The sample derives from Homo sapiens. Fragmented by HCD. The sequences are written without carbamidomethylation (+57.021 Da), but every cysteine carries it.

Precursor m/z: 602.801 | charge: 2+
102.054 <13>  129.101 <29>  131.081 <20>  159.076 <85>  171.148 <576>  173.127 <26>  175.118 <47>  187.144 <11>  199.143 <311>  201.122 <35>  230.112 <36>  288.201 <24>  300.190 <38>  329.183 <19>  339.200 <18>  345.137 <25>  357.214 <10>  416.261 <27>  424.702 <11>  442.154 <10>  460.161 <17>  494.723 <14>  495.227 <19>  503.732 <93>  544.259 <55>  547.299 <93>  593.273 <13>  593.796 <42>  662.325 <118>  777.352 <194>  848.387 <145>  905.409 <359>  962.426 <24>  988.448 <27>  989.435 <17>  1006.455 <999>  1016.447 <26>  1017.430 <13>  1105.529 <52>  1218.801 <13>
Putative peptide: VVTGADDMQIR
Assignment confidence: 99%
Molecular formula: C49H85N15O18S
Matched intensity: 95%
Bond coverage: 10 of 10
From protein: Coatomer subunit beta' (COPB2, P35606)
Precursor neutral mass: 1203.587 Da
Residues the ladder does not order: none
Explained peaks: 175.118 -> y1; 288.201 -> y2; 416.261 -> y3; 547.299 -> y4; 662.325 -> y5; 777.352 -> y6; 848.387 -> y7; 424.702 -> y7++; 905.409 -> y8; 1006.455 -> y9; 503.732 -> y9++; 1105.529 -> y10; 199.143 -> b2; 300.190 -> b3; 357.214 -> b4; 988.448 -> y9-H2O; 989.435 -> y9-NH3; 494.723 -> y9-H2O++; 544.259 -> y10-H2O++; 339.200 -> b4-H2O; 171.148 -> a2; 593.796 -> precursor-H2O++; 131.081 -> int(TG-CO); 159.076 -> int(TG); 173.127 -> int(VT-CO); 201.122 -> int(VT); 230.112 -> int(TGA); 329.183 -> int(VTGA); 345.137 -> int(TGAD)